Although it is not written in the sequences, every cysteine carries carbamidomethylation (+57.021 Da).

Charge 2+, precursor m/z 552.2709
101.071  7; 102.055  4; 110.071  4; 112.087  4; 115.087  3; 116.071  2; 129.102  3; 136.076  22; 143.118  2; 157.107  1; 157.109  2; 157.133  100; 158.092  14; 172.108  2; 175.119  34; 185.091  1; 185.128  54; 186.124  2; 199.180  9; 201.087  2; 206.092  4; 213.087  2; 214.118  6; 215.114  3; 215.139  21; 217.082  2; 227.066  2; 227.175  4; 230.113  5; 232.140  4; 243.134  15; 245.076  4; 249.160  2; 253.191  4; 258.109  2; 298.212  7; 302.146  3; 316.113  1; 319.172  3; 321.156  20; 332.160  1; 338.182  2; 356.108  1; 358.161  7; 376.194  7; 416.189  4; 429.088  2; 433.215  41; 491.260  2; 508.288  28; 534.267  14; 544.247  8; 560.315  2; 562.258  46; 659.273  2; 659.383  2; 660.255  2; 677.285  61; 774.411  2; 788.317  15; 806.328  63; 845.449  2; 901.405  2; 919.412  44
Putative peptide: ALLEDEGGSGR (prob. 99%)
Mods: none
Chemical formula: C44H74N14O19
Bonds covered: 9 of 10
From protein: Talin-1 (TLN1, Q9Y490)
Species: Homo sapiens
Peak identities: y1 +R = 175.12, y2 +G = 232.14, y3 +S = 319.17, y4 +G = 376.19, y5 +G = 433.22, y6 +E = 562.26, y7 +D = 677.29, y8 +E = 806.33, y9 +L = 919.41, b2 +AL = 185.13, b3 +L = 298.21, y1-H2O = 157.11, y1-NH3 = 158.09, y2-NH3 = 215.11, y3-NH3 = 302.15, y5-NH3 = 416.19, y6-H2O = 544.25, y7-H2O = 659.27, y7-NH3 = 660.26, y8-H2O = 788.32, y9-H2O = 901.41, a2 = 157.13, int(LL-CO) = 199.18, int(LE-CO) = 215.14, int(ED-CO) = 217.08, int(ED-H2O) = 227.07, int(LL) = 227.18, int(LE) = 243.13, int(ED) = 245.08, int(LED) = 358.16, immonium E = 102.06, immonium R-NH3 = 112.09

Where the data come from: The sample was sourced from Homo sapiens. Sample conditions: clinical group: histologically normal; time: adult; material: platelets; extract: basic reversed-phase peptide fractionation; method: basic reversed-phase fractionation, LTQ Orbitrap Velos; fraction: 11. Fragmentation type: HCD.